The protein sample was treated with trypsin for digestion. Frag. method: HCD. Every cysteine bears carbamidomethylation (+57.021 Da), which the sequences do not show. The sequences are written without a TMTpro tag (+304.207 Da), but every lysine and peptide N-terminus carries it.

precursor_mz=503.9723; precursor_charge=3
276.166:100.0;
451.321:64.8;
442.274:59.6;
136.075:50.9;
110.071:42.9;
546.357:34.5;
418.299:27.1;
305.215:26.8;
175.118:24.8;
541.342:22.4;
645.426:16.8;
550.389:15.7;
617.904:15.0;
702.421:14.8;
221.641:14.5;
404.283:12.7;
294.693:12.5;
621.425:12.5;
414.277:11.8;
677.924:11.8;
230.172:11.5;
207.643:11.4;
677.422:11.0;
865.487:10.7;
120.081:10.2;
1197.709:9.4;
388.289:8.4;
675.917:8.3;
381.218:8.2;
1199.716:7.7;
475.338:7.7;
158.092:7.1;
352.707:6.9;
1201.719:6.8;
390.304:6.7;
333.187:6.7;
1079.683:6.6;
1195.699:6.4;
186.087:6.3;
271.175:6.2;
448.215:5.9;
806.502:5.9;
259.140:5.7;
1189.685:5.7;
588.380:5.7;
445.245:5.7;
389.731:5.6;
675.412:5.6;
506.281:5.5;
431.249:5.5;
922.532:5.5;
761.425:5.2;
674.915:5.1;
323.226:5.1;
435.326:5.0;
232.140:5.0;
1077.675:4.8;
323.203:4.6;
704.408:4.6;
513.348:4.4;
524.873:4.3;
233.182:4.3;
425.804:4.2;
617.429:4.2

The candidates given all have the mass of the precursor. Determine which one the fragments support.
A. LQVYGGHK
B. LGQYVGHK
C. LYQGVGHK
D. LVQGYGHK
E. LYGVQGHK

Answer: A
Number of matched b and y ions: 10 for A, 6 for B, 6 for C, 8 for D and 6 for E.

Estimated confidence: 0.99
Peak labels: imm(H) at 110.071, imm(Y) at 136.075, y2^2 at 294.693, whole tag at 305.215, y3^2 at 323.203, a1 at 390.304, b1 at 418.299, y1 at 451.321, b2 at 546.357, y2 at 588.380, a3 at 617.429, b3 at 645.426, y4 at 702.421, y5 at 865.487, b6 at 922.532